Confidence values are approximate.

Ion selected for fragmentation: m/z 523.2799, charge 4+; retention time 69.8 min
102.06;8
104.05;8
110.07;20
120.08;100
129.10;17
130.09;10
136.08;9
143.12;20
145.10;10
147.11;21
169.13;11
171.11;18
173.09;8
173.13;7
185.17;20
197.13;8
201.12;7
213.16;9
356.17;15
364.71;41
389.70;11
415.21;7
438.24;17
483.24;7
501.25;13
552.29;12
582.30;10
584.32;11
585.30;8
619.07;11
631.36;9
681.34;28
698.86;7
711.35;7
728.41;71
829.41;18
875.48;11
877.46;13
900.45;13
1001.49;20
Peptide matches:
  AFHPVEPVLVTASEDHTLK (prob. 99%)
Modifications: none
Elemental formula: C95H148N24O29
Calculated mass: 2089.0844 Da
Mass error: +2.9 ppm
Intensity explained: 63%
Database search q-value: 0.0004
Organism: Mus musculus
Specificity: one end was not made by the enzyme
Order not shown by the fragments: A1-H3, P4-V5, L9-V10, S13-L18
Fragment annotation: {"147.11": "y1", "829.41": "y7", "415.21": "y7²⁺", "900.45": "y8", "1001.49": "y9", "501.25": "y9²⁺", "438.24": "y12³⁺", "356.17": "b3", "552.29": "b5", "681.34": "b6", "389.70": "b7²⁺", "877.46": "b8", "129.10": "y1-H2O", "130.09": "y1-NH3", "145.10": "internal-TA-CO", "169.13": "internal-PV-CO", "173.09": "internal-TA", "173.13": "internal-VT-CO", "185.17": "internal-VL-CO", "197.13": "internal-PV", "201.12": "internal-VT", "213.16": "internal-VL", "102.06": "imm E", "110.07": "imm H", "120.08": "imm F"}

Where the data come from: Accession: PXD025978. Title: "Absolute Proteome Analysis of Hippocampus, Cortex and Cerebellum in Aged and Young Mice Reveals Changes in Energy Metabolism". Taxon: Mus musculus. Sample conditions: strain: C57BL/10J; extract: SDS lysate, MED FASP LysC and trypsin digest. Proteins were subjected to digestion with trypsin. Acquired on Q Exactive HF with HCD.